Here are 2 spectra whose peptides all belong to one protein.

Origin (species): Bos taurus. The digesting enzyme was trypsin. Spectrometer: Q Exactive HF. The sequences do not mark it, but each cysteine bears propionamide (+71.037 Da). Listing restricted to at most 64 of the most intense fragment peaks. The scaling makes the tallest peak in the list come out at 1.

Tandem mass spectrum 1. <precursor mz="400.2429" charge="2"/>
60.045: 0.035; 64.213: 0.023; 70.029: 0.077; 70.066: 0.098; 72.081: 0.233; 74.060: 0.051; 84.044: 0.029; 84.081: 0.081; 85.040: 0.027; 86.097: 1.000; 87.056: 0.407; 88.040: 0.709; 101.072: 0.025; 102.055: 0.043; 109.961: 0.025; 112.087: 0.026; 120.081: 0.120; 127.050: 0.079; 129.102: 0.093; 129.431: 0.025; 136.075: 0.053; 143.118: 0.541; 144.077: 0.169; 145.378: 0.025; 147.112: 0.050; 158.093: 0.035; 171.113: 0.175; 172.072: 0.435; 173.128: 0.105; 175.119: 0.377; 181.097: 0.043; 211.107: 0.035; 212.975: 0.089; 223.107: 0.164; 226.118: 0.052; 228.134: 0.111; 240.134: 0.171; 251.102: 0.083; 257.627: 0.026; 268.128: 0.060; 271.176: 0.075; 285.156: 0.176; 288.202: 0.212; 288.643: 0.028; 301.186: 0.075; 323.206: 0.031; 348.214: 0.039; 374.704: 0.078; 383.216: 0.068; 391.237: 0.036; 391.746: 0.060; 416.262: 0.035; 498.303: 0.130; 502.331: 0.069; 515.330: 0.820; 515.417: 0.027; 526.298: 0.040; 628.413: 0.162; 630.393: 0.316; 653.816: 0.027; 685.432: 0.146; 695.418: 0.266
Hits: {"NGLNLLR": "probable, 95%"}
Fragment matches:
m/z 86.097: Imm-L/I
m/z 87.056: a(1)
m/z 112.087: Imm-R-NH3
m/z 143.118: int GL-CO
m/z 144.077: a(2)
m/z 158.093: y(1)-NH3
m/z 171.113: int GL
m/z 172.072: b(2)
m/z 175.119: y(1)
m/z 228.134: int LN
m/z 268.128: b(3)-NH3
m/z 271.176: y(2)-NH3
m/z 285.156: b(3)
m/z 288.202: y(2)
m/z 391.237: precursor-H2O^2+
m/z 498.303: y(4)-NH3
m/z 515.330: y(4)
m/z 628.413: y(5)
m/z 685.432: y(6)

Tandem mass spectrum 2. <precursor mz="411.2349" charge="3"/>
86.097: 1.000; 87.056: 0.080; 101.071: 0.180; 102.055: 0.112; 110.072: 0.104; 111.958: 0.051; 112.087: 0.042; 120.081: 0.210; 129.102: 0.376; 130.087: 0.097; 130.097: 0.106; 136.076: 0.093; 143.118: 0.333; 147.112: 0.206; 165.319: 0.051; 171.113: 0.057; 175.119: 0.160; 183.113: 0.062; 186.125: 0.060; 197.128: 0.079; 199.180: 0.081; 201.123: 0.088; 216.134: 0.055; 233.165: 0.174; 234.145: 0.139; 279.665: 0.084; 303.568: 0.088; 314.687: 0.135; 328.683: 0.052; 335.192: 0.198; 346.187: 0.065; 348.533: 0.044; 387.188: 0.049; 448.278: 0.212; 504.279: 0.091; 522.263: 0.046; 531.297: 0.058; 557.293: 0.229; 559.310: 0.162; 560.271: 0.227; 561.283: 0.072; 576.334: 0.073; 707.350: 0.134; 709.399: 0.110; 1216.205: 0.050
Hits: {"GIKEEVQLTSK": "confident, 99%"}
Fragment matches:
m/z 86.097: Imm-L/I
m/z 101.071: Imm-Q
m/z 102.055: Imm-E
m/z 129.102: y(1)-H2O
m/z 130.087: y(1)-NH3
m/z 143.118: a(2)
m/z 147.112: y(1)
m/z 171.113: b(2)
m/z 216.134: y(2)-H2O
m/z 234.145: y(2)
m/z 279.665: y(5)-H2O^2+
m/z 328.683: b(6)^2+
m/z 335.192: y(3)
m/z 387.188: int KEE
m/z 448.278: y(4)
m/z 531.297: y(9)^2+
m/z 557.293: b(5)
m/z 559.310: y(5)-NH3
m/z 576.334: y(5)

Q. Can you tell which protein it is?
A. Stalled ribosome sensor GCN1 (GCN1, A0A3Q1N191).